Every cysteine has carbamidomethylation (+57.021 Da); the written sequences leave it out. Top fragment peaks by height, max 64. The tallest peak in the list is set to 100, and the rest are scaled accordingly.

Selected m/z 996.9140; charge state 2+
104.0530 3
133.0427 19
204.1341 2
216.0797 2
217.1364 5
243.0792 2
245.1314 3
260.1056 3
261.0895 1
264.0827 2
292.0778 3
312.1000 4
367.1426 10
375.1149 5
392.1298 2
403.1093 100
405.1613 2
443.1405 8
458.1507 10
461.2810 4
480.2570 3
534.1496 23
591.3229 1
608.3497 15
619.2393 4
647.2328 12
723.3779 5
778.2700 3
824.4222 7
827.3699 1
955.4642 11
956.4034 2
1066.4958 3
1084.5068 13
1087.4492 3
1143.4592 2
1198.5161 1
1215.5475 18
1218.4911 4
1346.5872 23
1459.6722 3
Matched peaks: [(204.1341, "y2+ +GK"), (461.2810, "y4+ +TR"), (608.3497, "y5+ +F"), (723.3779, "y6+ +D"), (824.4222, "y7+ +T"), (955.4642, "y8+ +M"), (1084.5068, "y9+ +E"), (1215.5475, "y10+ +M"), (1346.5872, "y11+ +M"), (1459.6722, "y12+ +I"), (243.0792, "b2+ +(-17.03)-QM"), (403.1093, "b3+ +C"), (534.1496, "b4+ +M"), (647.2328, "b5+ +I"), (778.2700, "b6+ +M"), (591.3229, "y5-NH3+"), (1066.4958, "y9-H2O+"), (1198.5161, "y10-NH3+"), (375.1149, "a3+"), (619.2393, "a5+"), (217.1364, "int MI-CO"), (245.1314, "int MI"), (261.0895, "int ME"), (264.0827, "int MC-CO"), (292.0778, "int MC"), (392.1298, "int MME"), (405.1613, "int CMI"), (104.0530, "Imm-M"), (133.0427, "Imm-C(cam)")]
Sequence: (-17.03)-QMCMIMMEMTDFTRGK
Confidence: near certain
PTMs: cyclisation to pyroglutamate on the N-terminus; Molecular formula: C81H133N21O25S6; Calculated monoisotopic mass: 1991.8106 Da; Precursor mass error: +1.4 ppm; Matched intensity: 85%; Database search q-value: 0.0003; Residues the ladder does not order: Q1-M2, T13-R14, G15-K16

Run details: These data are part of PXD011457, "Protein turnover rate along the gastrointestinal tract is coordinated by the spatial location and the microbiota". The biological material was derived from Mus musculus. The study measures protein turnover and expression of intestinal epithelial cell proteins in mice by in vivo stable isotope labelling over time. Five intestinal segments are compared, and germ-free mice are compared with conventionally raised mice. Sample conditions: fraction: SAX fraction pH 3. Enzyme: trypsin. The fragmentation method was HCD.